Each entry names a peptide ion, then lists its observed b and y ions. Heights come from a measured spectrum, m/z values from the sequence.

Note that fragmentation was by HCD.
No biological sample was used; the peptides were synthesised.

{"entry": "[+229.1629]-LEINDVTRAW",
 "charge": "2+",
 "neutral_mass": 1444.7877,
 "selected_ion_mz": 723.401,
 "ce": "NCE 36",
 "ions": [[205.097, 11, "y1"], [276.134, 9, "y2"], [343.254, 24, "b1"], [432.235, 5, "y3"], [472.297, 46, "b2"], [533.283, 6, "y4"], [585.381, 18, "b3"], [585.838, 33, "b8++"], [621.356, 9, "b9++"], [632.352, 69, "y5"], [699.424, 15, "b4"], [747.378, 7, "y6"], [814.451, 100, "b5"], [861.421, 12, "y7"], [913.519, 22, "b6"], [974.505, 23, "y8"], [1014.567, 10, "b7"], [1103.548, 28, "y9"]]}

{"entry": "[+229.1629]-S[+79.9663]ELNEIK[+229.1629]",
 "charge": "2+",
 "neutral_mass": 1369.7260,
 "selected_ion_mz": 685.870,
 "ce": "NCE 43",
 "ions": [[376.276, 100, "y1"], [397.169, 12, "b1"], [489.360, 45, "y2"], [526.211, 3, "b2"], [618.402, 15, "y3"], [732.445, 17, "y4"], [753.338, 2, "b4"], [845.529, 8, "y5"], [974.572, 4, "y6"]]}

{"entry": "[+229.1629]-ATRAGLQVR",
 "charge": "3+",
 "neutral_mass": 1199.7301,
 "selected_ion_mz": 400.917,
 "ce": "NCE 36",
 "ions": [[175.119, 100, "y1"], [274.187, 14, "y2"], [279.682, 12, "b3++"], [301.207, 20, "b1"], [343.711, 19, "b5++"], [400.248, 27, "y7++"], [402.246, 43, "y3"], [450.772, 21, "y8++"], [464.282, 32, "b7++"], [515.330, 15, "y4"], [572.352, 46, "y5"], [643.389, 49, "y6"], [686.415, 3, "b5"], [799.499, 3, "b6"], [927.557, 3, "b7"]]}

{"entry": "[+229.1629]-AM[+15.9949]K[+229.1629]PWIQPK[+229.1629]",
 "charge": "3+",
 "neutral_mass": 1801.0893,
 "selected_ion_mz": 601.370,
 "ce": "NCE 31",
 "ions": [[237.168, 1, "y2++"], [301.207, 1, "b1"], [376.276, 1, "y1"], [403.254, 1, "b3++"], [448.243, 1, "b2"], [451.780, 1, "b4++"], [473.328, 6, "y2"], [499.305, 1, "y6++"], [544.820, 2, "b5++"], [601.362, 100, "b6++"], [665.391, 3, "b7++"], [677.934, 1, "y7++"], [714.471, 1, "y4"], [751.452, 1, "y8++"], [805.501, 1, "b3"], [900.550, 1, "y5"], [997.603, 1, "y6"], [1201.717, 1, "b6"], [1426.828, 1, "b8"]]}

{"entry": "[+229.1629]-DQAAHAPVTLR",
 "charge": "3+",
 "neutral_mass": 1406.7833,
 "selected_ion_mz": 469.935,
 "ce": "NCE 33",
 "ions": [[175.119, 12, "y1"], [288.203, 2, "y2"], [293.190, 13, "y5++"], [328.708, 1, "y6++"], [345.197, 6, "b1"], [376.698, 71, "b5++"], [389.251, 9, "y3"], [397.238, 7, "y7++"], [412.217, 15, "b6++"], [473.256, 12, "b2"], [488.319, 8, "y4"], [510.277, 1, "b8++"], [544.293, 31, "b3"], [585.372, 100, "y5"], [615.330, 92, "b4"], [617.343, 3, "b10++"], [656.409, 28, "y6"], [752.389, 5, "b5"], [793.468, 5, "y7"], [823.426, 2, "b6"]]}